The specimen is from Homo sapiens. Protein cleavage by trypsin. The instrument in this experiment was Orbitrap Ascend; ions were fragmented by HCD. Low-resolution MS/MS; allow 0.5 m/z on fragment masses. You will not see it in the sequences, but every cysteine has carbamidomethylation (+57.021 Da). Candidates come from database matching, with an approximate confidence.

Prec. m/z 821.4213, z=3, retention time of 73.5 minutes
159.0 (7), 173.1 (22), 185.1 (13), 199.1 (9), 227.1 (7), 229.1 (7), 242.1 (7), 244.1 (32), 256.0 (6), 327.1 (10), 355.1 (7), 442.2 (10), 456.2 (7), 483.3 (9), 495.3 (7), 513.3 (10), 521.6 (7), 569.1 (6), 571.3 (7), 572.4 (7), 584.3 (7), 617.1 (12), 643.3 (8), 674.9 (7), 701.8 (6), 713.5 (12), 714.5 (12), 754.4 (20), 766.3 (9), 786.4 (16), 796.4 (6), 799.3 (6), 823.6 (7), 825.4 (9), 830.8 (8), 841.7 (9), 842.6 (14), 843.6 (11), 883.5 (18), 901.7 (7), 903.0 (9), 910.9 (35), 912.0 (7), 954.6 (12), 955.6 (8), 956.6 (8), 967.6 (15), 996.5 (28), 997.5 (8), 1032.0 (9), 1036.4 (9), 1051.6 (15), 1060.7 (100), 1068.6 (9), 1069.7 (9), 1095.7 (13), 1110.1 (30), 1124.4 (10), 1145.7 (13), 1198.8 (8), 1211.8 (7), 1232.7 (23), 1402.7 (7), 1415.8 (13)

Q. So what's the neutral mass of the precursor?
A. Applying (m/z − 1.00728) × 3 yields 2461.242 Da.

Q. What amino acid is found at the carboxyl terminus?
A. The residue is arginine (R).

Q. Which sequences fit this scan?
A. TAAVGEICEEGLHVLEGLAASGLR(+10) [confident, 99%]

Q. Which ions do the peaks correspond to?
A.
ion	m/z
y(20) 2+	1060.7
y(17) 2+	910.9
b(3)	244.1
y(21) 2+	1110.1
y(10)	996.5
y(12)	1232.7
b(2)	173.1
y(8)	754.4
y(9) or b(17) 2+	883.5
y(18) 2+	967.6
y(20)-H2O 2+	1051.6
y(22) 2+	1145.7
y(11)	1095.7
y(1)	185.1
y(12) 2+	617.1
y(4)	442.2
y(5)	513.3
y(15) 2+	766.3
y(19) 2+	1032.0
y(16) 2+	830.8
y(10) iso1	997.5
y(3)	355.1
y(6)	584.3
y(5)-H2O	495.3
b(3)-NH3	227.1
y(14)	1402.7
y(14) 2+	701.8